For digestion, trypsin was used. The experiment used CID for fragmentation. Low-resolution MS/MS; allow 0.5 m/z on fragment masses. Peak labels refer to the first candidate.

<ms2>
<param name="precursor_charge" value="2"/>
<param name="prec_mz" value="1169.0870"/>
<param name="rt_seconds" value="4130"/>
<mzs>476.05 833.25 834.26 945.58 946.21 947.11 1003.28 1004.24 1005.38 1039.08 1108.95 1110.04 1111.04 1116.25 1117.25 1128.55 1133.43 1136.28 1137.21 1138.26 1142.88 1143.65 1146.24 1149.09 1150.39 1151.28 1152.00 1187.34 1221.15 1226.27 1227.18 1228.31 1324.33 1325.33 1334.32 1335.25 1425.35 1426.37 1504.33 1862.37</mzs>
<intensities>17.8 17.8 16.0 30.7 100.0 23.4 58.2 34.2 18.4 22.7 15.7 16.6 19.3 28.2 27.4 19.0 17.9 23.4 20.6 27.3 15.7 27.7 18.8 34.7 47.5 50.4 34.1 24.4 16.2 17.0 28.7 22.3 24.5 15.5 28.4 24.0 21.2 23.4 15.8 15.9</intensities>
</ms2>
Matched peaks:
476.05: y4+
833.25: y7+ +ELD
946.21: y8+ +L
1003.28: y9+ +G
1116.25: y10+ +L
1187.34: y11+ +A
1324.33: y12+ +H
1425.35: y13+ +T
945.58: y18++
1039.08: y20++ +AD
1150.39: b11+
1221.15: b12+ +A
1334.32: b13+ +L
1504.33: b15+ +GL
947.11: y8+ iso1
1004.24: y9+ iso1
1325.33: y12+ iso1
1335.25: b13+ iso1
1426.37: y13+ iso1
Matches:
#1 FLADGSGTYTHALGLELDLSEK (fairly high)
Mods: none
Formula: C104H161N25O36
Intensity explained: 54%
Bonds covered: 10 of 21
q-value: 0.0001